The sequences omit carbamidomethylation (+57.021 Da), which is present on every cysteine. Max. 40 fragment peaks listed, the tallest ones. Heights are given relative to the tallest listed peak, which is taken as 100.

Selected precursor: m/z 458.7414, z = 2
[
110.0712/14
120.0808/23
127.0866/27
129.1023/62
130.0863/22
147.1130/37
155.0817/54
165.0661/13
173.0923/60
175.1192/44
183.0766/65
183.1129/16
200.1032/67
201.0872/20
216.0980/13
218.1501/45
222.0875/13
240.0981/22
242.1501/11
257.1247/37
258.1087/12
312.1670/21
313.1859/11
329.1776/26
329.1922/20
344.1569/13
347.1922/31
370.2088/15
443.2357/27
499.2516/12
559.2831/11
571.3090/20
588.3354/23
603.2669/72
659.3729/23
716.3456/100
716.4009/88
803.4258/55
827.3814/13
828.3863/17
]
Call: [Acetyl]-ASGAQLEAK (0.99)
PTMs: acetylation on the N-terminus
Formula: C38H65N11O15
Monoisotopic mass: 915.4662 Da
Error: +2.3 ppm
Protein match: Voltage-gated monoatomic cation channel TMEM109 (TMEM109, Q9BVC6)
Neutral mass: 915.468 Da
Ion assignments: 147.1130 y1, 218.1501 y2, 347.1922 y3, 588.3354 y5, 659.3729 y6, 716.4009 y7, 803.4258 y8, 201.0872 b2, 258.1087 b3, 129.1023 y1-H2O, 130.0863 y1-NH3, 571.3090 y5-NH3, 183.0766 b2-H2O, 240.0981 b3-H2O, 173.0923 a2, 200.1032 internal AQ, 216.0980 internal SGA, 242.1501 internal QL, 257.1247 internal GAQ, 313.1859 internal AQL, 344.1569 internal SGAQ, 370.2088 internal GAQL

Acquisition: The sample material stems from Homo sapiens. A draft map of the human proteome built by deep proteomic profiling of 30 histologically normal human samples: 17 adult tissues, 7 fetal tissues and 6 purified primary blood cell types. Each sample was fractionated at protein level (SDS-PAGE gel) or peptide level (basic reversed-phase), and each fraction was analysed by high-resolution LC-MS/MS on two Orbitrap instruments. Sample details: clinical group: histologically normal; time: adult; material: lung; extract: SDS-PAGE gel protein fractionation; method: gel fractionation, LTQ Orbitrap Elite; fraction: 19. Proteolytic enzyme: trypsin. Ion dissociation was performed by HCD.